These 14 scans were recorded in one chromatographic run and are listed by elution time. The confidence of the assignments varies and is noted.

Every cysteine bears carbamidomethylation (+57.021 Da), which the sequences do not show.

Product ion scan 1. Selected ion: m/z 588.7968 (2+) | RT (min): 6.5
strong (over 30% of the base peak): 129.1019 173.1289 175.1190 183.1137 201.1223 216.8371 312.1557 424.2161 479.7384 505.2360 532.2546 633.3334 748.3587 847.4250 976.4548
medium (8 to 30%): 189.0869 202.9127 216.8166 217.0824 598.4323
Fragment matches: y9++ (532.2546), y5 (633.3334), y6 (748.3587), b3-H2O (312.1557), b2 (201.1223), y4 (505.2360), y7++ (424.2161), y7 (847.4250), a2 (173.1289), b2-H2O (183.1137), y1 (175.1190), int(SE) (217.0824), int(SE-CO) (189.0869)
Matches:
- LSEVDKSNER	0.99
PTMs: none | Molecular formula: C47H81N15O20 | Measured neutral mass: 1175.579 Da

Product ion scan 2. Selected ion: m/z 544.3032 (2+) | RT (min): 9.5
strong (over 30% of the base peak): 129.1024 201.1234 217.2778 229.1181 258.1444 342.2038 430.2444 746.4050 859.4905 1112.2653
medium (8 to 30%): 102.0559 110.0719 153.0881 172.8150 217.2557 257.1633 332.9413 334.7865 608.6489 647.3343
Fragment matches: b2 (229.1181), y1-H2O (129.1024), a2 (201.1234), y7++ (430.2444), y7 (859.4905), b3 (342.2038), y2-NH3 (258.1444), y6 (746.4050), y5 (647.3343), y2-H2O (257.1633), immonium E (102.0559)
Matches:
- VELVKEDQK	0.90
PTMs: none | Molecular formula: C47H82N12O17 | Measured neutral mass: 1086.592 Da

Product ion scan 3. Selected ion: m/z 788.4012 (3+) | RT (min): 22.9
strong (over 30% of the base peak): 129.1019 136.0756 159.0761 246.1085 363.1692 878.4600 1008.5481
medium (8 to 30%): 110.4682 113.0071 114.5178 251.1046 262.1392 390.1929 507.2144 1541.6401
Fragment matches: immonium Y (136.0756), y10 (1008.5481), b2 (159.0761), y1-H2O (129.1019), y16++ (878.4600), b3 (246.1085), y4 (390.1929), y2 (262.1392), int(SY) (251.1046)
Matches:
- TGSYAQDDYIIKPHVTALGADK	0.90
PTMs: none | Molecular formula: C105H163N27O35 | Measured neutral mass: 2362.182 Da

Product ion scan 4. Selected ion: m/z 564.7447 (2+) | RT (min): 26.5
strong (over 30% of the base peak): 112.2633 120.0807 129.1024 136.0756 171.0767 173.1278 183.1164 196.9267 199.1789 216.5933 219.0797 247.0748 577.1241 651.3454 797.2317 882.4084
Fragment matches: a2 (219.0797), y5 (651.3454), immonium F (120.0807), b2 (247.0748), y7 (882.4084)
Matches:
- DMACDTFLR	0.90
PTMs: only the fixed ones | Molecular formula: C46H73N13O16S2 | Measured neutral mass: 1127.475 Da

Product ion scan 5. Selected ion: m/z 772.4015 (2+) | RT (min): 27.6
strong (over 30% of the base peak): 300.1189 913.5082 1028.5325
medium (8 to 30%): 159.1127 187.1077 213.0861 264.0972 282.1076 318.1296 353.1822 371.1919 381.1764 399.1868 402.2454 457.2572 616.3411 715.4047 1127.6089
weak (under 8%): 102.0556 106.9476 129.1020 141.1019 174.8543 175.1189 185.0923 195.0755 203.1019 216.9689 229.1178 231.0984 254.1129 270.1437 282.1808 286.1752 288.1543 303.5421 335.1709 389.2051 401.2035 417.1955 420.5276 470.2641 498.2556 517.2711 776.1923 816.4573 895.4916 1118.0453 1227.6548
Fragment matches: y8 (913.5082), y9 (1028.5325), b3-H2O (300.1189), b4-H2O (399.1868), y10 (1127.6089), y3 (402.2454), int(SV) (187.1077), b3 (318.1296), y5 (616.3411), int(SV-CO) (159.1127), b2-H2O (213.0861), y8++ (457.2572), y6 (715.4047), y7 (816.4573), y4 (517.2711), b4 (417.1955), b2 (231.0984), int(TSV-H2O) (270.1437), b5-H2O (498.2556), a2 (203.1019), int(SVV) (286.1752), a4 (389.2051), y1 (175.1189), y8-H2O (895.4916), a1 (102.0556), int(TSV) (288.1543), int(SVVD) (401.2035)
Matches:
- ETSVVDPTVVDNIR	0.99
PTMs: none | Molecular formula: C65H110N18O25 | Measured neutral mass: 1542.788 Da

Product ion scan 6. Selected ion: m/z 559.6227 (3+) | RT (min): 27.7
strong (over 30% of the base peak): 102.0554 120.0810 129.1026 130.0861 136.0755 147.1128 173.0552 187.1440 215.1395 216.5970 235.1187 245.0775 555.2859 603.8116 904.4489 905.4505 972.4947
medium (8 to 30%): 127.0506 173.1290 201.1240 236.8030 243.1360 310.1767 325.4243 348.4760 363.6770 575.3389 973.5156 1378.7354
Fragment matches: a2 (215.1395), immonium F (120.0810), y1-H2O (129.1026), y10++ (603.8116), y1 (147.1128), int(PH) (235.1187), y9++ (555.2859), immonium E (102.0554), y8 (972.4947), immonium Y (136.0755), int(ED) (245.0775), y1-NH3 (130.0861), y2 (310.1767), b2 (243.1360)
Matches:
- IEDIPHAELTTFYK	0.99
PTMs: none | Molecular formula: C78H117N17O24 | Measured neutral mass: 1675.846 Da

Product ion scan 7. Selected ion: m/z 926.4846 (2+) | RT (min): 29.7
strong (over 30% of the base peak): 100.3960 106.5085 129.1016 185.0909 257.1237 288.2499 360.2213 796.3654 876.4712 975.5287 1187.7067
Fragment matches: y10 (876.4712), b3 (257.1237), y4 (360.2213), y13 (1187.7067), y11 (975.5287), y1-H2O (129.1016)
Matches:
- AANMNYIVVTGGTLSGVGK	0.90
PTMs: none | Molecular formula: C80H134N22O26S | Measured neutral mass: 1850.955 Da

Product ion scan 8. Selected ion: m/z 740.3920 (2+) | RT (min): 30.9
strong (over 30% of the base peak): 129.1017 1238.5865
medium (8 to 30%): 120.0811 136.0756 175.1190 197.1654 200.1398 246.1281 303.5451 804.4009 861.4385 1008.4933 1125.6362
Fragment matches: y10 (1238.5865), y7 (861.4385), y8 (1008.4933), y1 (175.1190), y6 (804.4009), immonium F (120.0811)
Matches:
- KIETFGWVWSAR	0.90
PTMs: none | Molecular formula: C71H102N18O17 | Measured neutral mass: 1478.769 Da

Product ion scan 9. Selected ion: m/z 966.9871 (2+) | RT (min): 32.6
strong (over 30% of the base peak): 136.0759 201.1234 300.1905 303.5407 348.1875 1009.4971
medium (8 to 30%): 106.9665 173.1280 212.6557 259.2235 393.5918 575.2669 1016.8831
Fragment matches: b2 (201.1234), b3 (300.1905), y3 (348.1875), y9 (1009.4971), immonium Y (136.0759), a2 (173.1280)
Matches:
- SLVYAYNIGDINYVNSK	0.90
PTMs: none | Molecular formula: C88H133N21O28 | Measured neutral mass: 1931.960 Da

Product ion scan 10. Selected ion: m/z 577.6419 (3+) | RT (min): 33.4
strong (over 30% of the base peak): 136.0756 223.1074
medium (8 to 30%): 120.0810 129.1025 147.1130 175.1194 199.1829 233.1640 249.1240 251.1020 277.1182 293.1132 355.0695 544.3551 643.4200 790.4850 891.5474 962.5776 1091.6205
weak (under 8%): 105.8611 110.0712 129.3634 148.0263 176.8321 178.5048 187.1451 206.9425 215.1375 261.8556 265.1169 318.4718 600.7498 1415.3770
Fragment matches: a2 (223.1074), immonium Y (136.0756), immonium F (120.0810), int(EF) (277.1182), b2 (251.1020), y8 (962.5776), y7 (891.5474), y6 (790.4850), y1 (147.1130), y1-H2O (129.1025), y9 (1091.6205), int(TF) (249.1240), y4 (544.3551), int(YE) (293.1132), y5 (643.4200), int(YE-CO) (265.1169)
Matches:
- SYEFIEATFVQLRK	0.99
PTMs: none | Molecular formula: C81H123N19O23 | Measured neutral mass: 1729.904 Da

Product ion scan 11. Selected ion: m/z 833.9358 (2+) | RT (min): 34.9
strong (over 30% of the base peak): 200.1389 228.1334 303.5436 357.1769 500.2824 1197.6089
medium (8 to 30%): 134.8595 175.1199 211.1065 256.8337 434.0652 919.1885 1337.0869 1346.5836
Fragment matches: b2 (228.1334), y11 (1197.6089), b3 (357.1769), y4 (500.2824), a2 (200.1389), b2-NH3 (211.1065), y1 (175.1199)
Matches:
- NLEIPSGELDVPLDR	0.90
PTMs: none | Molecular formula: C72H119N19O26 | Measured neutral mass: 1665.857 Da

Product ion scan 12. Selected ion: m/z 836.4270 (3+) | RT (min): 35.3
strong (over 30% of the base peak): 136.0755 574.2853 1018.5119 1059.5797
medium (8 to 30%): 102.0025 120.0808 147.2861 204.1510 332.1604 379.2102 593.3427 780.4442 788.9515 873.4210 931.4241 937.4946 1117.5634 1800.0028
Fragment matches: y5 (574.2853), immonium Y (136.0755), int(PSF) (332.1604), immonium F (120.0808), b3 (379.2102), b5 (593.3427), b9 (1117.5634)
Matches:
- IHQITPYTYVCLPSFIPDSQK	0.90
PTMs: only the fixed ones | Molecular formula: C116H175N27O33S | Measured neutral mass: 2506.259 Da

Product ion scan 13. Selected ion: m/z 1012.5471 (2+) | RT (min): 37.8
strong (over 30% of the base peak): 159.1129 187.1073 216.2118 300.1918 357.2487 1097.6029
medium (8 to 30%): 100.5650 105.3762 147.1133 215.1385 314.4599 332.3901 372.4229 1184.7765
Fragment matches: y3 (357.2487), b2 (187.1073), b3 (300.1918), y10 (1097.6029), a2 (159.1129), y1 (147.1133), int(IT) (215.1385)
Matches:
- SVITPDSNIDLNELGVPIK	0.90
PTMs: none | Molecular formula: C89H150N22O31 | Measured neutral mass: 2023.080 Da

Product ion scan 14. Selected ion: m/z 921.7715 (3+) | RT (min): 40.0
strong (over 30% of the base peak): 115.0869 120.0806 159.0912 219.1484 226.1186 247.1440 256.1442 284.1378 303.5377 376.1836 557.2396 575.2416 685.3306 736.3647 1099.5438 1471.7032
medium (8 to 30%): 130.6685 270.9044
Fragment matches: a2 (219.1484), b2 (247.1440), immonium F (120.0806), y6 (685.3306), y13++ (736.3647), int(PQ) (226.1186), int(PW) (284.1378), y13 (1471.7032), int(PW-CO) (256.1442), immonium W (159.0912), y10 (1099.5438), b3 (376.1836)
Matches:
- VFEYNGIADPWPQFSDIVSADQHK	0.60
Measured neutral mass: 2762.293 Da

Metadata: Sampled organism(s): Anncaliia algerae. Spores germinated 2 h at 20 °C; polar tubes sonicated and purified by centrifugation; proteins extracted (total SDS/DTT, SDS, or sequential SDS then DTT), trypsin digested; nano-LC C18, Q Exactive HF-X, data-dependent acquisition, Mascot search. Experimental condition: material: purified polar tubes from germinated spores; extract: sequential extract: 2.5% SDS, then 2.5% SDS with 100 mM DTT. enzyme=trypsin. Ion dissociation was performed by HCD.